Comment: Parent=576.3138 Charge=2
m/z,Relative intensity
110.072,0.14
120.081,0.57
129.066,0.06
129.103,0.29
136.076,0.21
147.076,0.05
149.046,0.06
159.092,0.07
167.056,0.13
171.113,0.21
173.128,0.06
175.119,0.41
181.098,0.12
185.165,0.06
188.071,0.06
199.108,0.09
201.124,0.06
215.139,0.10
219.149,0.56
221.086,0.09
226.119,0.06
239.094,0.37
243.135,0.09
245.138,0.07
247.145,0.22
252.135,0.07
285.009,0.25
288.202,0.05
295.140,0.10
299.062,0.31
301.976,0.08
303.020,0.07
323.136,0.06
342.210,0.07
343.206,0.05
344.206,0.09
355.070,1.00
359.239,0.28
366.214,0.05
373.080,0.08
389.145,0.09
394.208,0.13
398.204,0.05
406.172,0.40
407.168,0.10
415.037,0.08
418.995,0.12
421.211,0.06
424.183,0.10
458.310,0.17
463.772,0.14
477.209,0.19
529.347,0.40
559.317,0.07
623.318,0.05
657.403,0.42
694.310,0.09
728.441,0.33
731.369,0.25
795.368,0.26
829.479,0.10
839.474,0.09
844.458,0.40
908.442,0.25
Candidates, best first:
1. (pyro)-QNPTAQAVAIR - 99%
Modified residues: cyclisation to pyroglutamate on the N-terminus
Elemental formula: C49H82N16O16
Calculated monoisotopic mass: 1150.6095 Da
Bonds covered: 9 of 10
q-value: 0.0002
Peaks accounted for: {"657.403": "y6", "175.119": "y1", "529.347": "y5", "406.172": "b4-18", "728.441": "y7", "359.239": "y3", "477.209": "b5-18", "458.310": "y4", "463.772": "y9^2", "829.479": "y8", "424.183": "b4", "295.140": "a3", "694.310": "b7", "342.210": "y3-17", "323.136": "b3", "398.204": "PTAQ internal", "288.202": "y2"}

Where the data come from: Peptides were produced with trypsin as the protease. Run on Q Exactive, fragmented with HCD.